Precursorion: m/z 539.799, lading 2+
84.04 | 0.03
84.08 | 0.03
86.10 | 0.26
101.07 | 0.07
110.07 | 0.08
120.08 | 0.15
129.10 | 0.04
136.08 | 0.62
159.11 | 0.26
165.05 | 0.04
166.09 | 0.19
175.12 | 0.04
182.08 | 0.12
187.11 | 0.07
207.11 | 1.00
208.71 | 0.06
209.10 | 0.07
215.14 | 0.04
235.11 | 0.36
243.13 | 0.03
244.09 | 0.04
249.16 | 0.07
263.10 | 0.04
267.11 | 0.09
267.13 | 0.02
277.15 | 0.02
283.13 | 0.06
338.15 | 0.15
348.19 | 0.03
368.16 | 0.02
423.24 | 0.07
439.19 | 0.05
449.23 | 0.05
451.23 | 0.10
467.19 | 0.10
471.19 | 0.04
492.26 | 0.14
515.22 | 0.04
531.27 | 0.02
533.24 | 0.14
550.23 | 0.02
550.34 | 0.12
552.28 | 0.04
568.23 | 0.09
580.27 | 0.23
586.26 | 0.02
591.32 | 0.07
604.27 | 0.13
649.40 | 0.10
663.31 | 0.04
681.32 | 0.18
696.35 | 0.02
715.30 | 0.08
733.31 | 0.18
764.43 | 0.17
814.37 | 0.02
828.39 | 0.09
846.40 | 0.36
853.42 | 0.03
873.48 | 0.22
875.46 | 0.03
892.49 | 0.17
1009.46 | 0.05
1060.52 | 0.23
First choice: SVQDVIYVR
Chance of being right: 0.99
Theoretical neutral mass: 1077.5819 Da
Matched intensity: 26%
Bond coverage: 5 of 8
Protein: Tetraspanin-15 (TSPAN15, O95858)
Residues: 209-217
Protein's organism: Homo sapiens
Assignments: Y immonium (136.08), a2 (159.11), L/I immonium (86.10), y7 (892.49), y6 (764.43), y4 (550.34), y5 (649.40), b2 (187.11), Q immonium (101.07), y1 (175.12), Q-NH3 immonium (84.04), y7-NH3 (875.46)
Looks chimeric with: AYLEAHETF (2+, m/z 540.75): y1 (166.09), b2 (235.11), y2 (267.13), b3 (348.19), y4 (533.24), y5 (604.27), y6 (733.31), b7 (814.37), y7 (846.40), y8 (1009.46)

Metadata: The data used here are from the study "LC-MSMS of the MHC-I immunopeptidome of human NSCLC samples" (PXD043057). Material from Homo sapiens was analysed. Sample details: material: lung tumor tissue; clinical group: non-small cell lung carcinoma; extract: MHC class I immunoprecipitation (W6/32), eluted peptides. These are peptides measured without any protease digest. The measurements were made on orbitrap.